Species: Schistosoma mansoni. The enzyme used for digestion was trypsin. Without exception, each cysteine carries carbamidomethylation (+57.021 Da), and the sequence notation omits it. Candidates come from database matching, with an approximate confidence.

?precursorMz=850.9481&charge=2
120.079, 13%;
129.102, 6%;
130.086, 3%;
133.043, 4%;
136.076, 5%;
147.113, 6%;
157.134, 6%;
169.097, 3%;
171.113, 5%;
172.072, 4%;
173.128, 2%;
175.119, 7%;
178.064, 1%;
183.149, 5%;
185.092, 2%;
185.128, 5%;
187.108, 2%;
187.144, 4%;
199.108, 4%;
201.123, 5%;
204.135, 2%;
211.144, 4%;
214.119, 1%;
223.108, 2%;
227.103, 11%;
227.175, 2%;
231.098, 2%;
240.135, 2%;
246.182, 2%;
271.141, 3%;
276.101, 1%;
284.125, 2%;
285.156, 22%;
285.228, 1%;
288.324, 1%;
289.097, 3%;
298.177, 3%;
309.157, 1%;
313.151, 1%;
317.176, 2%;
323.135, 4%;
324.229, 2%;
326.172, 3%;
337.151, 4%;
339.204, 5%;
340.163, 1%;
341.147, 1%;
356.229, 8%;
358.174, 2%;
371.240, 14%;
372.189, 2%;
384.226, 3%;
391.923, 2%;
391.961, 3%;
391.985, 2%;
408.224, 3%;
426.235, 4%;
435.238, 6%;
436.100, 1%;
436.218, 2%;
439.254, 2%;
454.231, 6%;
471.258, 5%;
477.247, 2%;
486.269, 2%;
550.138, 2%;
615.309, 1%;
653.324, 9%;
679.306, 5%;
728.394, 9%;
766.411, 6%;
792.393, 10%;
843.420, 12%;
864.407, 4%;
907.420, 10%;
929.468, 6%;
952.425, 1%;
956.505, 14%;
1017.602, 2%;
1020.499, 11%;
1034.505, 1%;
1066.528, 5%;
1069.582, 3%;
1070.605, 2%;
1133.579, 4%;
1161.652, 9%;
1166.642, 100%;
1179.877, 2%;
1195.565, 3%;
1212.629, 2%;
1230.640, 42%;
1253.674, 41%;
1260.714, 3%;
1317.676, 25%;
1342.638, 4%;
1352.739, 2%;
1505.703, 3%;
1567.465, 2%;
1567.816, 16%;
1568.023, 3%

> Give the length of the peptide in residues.
15 amino acid residues.

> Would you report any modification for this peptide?
Yes. Modification list: oxidation on M14.

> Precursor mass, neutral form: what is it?
The m/z less the proton mass (1.00728), all multiplied by 2, is 1699.882 Da.

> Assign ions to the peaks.
y1 175.119
y3 435.238
y5 679.306
y6 792.393
y7 907.420
y8 1020.499
y9 1133.579
y10 1230.640
y11 1317.676
b2 171.113
b3 285.156
b4 384.226
b5 471.258
y3-CH4SO 371.240
y4-CH4SO 486.269
y5-CH4SO 615.309
y6-CH4SO 728.394
y7-CH4SO 843.420
y8-CH4SO 956.505
y10-CH4SO 1166.642
y10-H2O 1212.629
y11-CH4SO 1253.674
y12-CH4SO 1352.739
b5-NH3 454.231
a4 356.229
internal GNV 271.141
internal SPL 298.177
internal PLL 324.229
internal GNVS 358.174
internal PLLD 439.254

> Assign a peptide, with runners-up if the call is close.
LGNVSPLLDIEDLM(ox)R
ID confidence: almost certain, 99%

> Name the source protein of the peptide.
Putative alpha-actinin (G4VB07), residues 100 to 114.

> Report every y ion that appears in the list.
y1, y3, y5, y6, y7, y8, y9, y10 and y11.

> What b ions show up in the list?
b2, b3, b4 and b5.

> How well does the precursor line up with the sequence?
Calc. m/z 850.9480, error +0.1 ppm.